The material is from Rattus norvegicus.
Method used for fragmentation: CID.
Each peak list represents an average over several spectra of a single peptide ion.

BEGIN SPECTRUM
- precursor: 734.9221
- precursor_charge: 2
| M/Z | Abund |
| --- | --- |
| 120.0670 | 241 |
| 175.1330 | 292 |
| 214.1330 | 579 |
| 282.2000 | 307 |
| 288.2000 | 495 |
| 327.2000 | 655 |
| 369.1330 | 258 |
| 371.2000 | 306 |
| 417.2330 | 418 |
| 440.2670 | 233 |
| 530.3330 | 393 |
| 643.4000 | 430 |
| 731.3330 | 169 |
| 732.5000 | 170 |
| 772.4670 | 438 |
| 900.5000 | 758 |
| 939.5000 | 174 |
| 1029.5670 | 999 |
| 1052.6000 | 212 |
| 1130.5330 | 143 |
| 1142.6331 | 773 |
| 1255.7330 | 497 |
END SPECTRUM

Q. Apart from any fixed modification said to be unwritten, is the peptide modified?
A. No reportable modification.

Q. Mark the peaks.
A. y2 +LR = 288.2000 | y3 +E = 417.2330 | y4 +L = 530.3330 | y5 +L = 643.4000 | y6 +E = 772.4670 | y7 +Q = 900.5000 | y8 +E = 1029.5670 | y9 +L = 1142.6331 | y10 +L = 1255.7330 | b3 +VNL = 327.2000 | b4 +L = 440.2670 | b8 = 939.5000 | b9 +L = 1052.6000

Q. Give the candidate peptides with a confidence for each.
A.
1. VNLLEQELLELR - 99%